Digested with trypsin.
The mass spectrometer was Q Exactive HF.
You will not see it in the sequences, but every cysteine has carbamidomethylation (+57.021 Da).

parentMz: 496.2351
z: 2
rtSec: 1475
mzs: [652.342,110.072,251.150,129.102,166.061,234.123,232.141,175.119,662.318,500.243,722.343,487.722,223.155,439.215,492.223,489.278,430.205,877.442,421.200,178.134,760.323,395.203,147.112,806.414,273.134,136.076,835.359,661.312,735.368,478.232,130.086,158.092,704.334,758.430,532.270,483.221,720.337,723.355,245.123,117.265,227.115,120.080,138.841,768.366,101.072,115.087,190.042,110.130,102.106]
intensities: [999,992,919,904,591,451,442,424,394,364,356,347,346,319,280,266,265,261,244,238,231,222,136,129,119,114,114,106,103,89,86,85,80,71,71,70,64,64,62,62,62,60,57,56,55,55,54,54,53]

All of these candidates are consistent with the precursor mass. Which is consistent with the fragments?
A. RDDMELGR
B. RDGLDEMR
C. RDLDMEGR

C, sequence RDLDMEGR. Matched fragment ions of the b and y series: 5 for A, 3 for B and 7 for C.

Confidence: high, 98%
Ion assignments: 158.092 [y1-NH3]; 175.119 [y1]; 232.141 [y2]; 483.221 [b4-NH3]; 487.722 [prec-NH3²⁺]; 492.223 [y4]; 500.243 [b4]; 720.337 [y6]; 760.323 [b6]; 835.359 [y7]